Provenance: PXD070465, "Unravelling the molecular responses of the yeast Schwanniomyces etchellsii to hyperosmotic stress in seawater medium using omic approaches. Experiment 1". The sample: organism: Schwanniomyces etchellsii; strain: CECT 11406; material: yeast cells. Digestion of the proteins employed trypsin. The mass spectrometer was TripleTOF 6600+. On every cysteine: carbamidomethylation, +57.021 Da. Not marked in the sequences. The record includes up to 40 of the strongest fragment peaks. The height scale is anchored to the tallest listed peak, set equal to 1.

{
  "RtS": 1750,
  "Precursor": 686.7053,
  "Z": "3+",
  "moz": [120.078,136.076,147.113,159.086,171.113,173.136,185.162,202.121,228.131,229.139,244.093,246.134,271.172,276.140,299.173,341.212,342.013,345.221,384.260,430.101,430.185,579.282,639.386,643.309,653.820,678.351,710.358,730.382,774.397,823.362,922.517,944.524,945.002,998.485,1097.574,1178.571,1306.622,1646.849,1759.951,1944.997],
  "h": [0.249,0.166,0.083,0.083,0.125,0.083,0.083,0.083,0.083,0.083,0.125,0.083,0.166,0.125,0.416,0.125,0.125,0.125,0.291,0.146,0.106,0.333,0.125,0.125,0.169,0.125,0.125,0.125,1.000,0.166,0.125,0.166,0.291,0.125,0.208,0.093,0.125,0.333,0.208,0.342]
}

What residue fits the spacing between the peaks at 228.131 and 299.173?
That is a gap of 71.042, so it matches alanine (A) (residue mass 71.037).

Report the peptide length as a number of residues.
Number of residues: 21.

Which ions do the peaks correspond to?
579.282 y5 | 823.362 y7 +ED | 1178.571 y10 +NKL | 1306.622 y12 +GA | 653.820 y12²⁺ | 710.358 y13²⁺ +I | 774.397 y15²⁺ +GA | 1646.849 y16 +V | 1759.951 y17 +L | 1944.997 y20 +GGA | 171.113 b2 +IG | 228.131 b3 +G | 299.173 b4 +A | 639.386 b8

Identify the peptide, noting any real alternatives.
IGGALVGAIGANKLEDAFEGR
P(correct): 99%

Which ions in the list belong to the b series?
b2, b3, b4 and b8.